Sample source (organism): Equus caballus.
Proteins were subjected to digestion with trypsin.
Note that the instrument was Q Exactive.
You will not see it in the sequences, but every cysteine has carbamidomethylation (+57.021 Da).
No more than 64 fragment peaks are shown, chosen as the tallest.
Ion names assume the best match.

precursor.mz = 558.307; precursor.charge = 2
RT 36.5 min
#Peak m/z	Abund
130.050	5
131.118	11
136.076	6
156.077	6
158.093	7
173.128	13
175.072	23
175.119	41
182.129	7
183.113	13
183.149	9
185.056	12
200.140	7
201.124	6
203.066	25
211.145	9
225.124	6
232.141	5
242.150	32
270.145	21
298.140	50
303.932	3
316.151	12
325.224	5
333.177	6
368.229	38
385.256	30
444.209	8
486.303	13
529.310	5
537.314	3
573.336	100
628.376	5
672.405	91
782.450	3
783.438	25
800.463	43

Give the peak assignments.
y1 = 175.119, y3 = 385.256, y4 = 486.303, y5 = 573.336, y6 = 672.405, y7 = 800.463, b2 = 203.066, b3 = 316.151, b4 = 444.209, y1-17 = 158.093, y3-17 = 368.229, y7-18 = 782.450, y7-17 = 783.438, b2-18 = 185.056, b3-18 = 298.140, a2 = 175.072, SL-28 internal = 173.128, SL-18 internal = 183.113, PL-28 internal = 183.149, SL internal = 201.124, PL internal = 211.145, LQ internal = 242.150

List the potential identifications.
DSLQVSTPLR, confident

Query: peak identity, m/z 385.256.
Identity of m/z 385.256: y3 - the last 3 residues (PLR), charge 1+.

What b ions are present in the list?
b2, b3 and b4.

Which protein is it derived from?
Vitamin K-dependent protein S (PROS1, A0A3Q2HAN3), residues 818 to 827.